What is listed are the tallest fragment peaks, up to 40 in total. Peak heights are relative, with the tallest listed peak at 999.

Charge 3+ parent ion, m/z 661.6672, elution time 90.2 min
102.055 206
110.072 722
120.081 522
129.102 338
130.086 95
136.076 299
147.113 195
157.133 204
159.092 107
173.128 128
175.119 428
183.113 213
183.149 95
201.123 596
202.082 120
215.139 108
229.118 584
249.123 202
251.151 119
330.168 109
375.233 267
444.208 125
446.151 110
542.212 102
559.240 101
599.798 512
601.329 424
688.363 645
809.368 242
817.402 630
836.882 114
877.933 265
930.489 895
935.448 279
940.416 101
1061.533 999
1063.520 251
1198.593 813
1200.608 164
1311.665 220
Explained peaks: {"175.119": "y1 +R", "375.233": "y3 +SL", "601.329": "y5 +PE", "688.363": "y6 +S", "817.402": "y7 +E", "930.489": "y8 +L", "1061.533": "y9 +M", "1198.593": "y10 +H", "599.798": "y10^2", "1311.665": "y11 +L", "877.933": "y15^2", "935.448": "y16^2 +D", "229.118": "b2 +ID", "559.240": "b5 +NSE", "542.212": "b5-17", "201.123": "a2", "202.082": "int(NS)", "251.151": "int(LH)", "330.168": "int(SEL)", "444.208": "int(NSEL)", "446.151": "int(DNSE)", "102.055": "immonium E", "110.072": "immonium H"}
Possible identities:
* IDNSELLHMLESPESLR, probability 0.99
Mods: none; Elemental formula: C84H139N23O30S; Precursor mass error: +0.9 ppm; Matched intensity: 73%; Cleavages seen: 12 of 16; Order not fixed by the main ion series: N3-E5, P13-E14, S15-L16

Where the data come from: The analysed material came from Homo sapiens. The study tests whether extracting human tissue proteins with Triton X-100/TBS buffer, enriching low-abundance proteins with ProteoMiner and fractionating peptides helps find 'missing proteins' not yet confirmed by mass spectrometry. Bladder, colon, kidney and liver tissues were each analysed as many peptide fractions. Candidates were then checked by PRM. The sample: material: kidney tissue; method: LC-MS/MS, Q Exactive HF. For these spectra the fragmentation method was HCD.